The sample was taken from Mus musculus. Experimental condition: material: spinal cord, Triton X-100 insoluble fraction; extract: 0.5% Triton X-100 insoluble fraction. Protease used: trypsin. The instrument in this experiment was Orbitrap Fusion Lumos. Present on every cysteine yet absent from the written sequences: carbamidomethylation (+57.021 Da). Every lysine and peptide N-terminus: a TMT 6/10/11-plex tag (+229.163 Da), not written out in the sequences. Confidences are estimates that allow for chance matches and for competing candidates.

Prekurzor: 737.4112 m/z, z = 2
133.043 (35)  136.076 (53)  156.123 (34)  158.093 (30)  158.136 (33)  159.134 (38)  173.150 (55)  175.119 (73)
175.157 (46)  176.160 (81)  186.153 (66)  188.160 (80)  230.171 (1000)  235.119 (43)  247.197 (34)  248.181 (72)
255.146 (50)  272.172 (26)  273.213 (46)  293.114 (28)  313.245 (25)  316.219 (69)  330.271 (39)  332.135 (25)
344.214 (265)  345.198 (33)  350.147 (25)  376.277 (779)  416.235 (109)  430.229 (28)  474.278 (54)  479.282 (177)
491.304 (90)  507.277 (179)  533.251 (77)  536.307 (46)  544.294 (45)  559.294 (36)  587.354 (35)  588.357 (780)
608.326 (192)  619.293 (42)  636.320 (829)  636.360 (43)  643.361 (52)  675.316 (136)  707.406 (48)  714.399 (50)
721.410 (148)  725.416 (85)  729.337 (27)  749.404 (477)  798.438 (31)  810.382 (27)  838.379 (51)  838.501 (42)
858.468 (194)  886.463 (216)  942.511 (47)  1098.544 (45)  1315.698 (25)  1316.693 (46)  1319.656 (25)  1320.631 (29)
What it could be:
1. NYELHPDK | 0.99
Molecular formula: C61[13C]8H106N14[15N]2O19
Explained intensity: 76%
Cleavages seen: 7 of 7
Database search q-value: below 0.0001
Observed mass: 1472.808 Da
Residues the ladder does not order: none
Fragment annotation: 136.076 -> imm(Y) | 230.171 -> cleaved tag | 235.119 -> int. HP | 293.114 -> int. YE | 316.219 -> a1 | 344.214 -> b1 | 350.147 -> int. HPD | 376.277 -> y1 | 474.278 -> y2-NH3 | 479.282 -> a2 | 491.304 -> y2 | 507.277 -> b2 | 588.357 -> y3 | 608.326 -> a3 | 619.293 -> b3-NH3 | 636.320 -> b3 | 707.406 -> y4-H2O | 721.410 -> a4 | 725.416 -> y4 | 749.404 -> b4 | 838.501 -> y5 | 858.468 -> a5 | 886.463 -> b5 | 1098.544 -> b7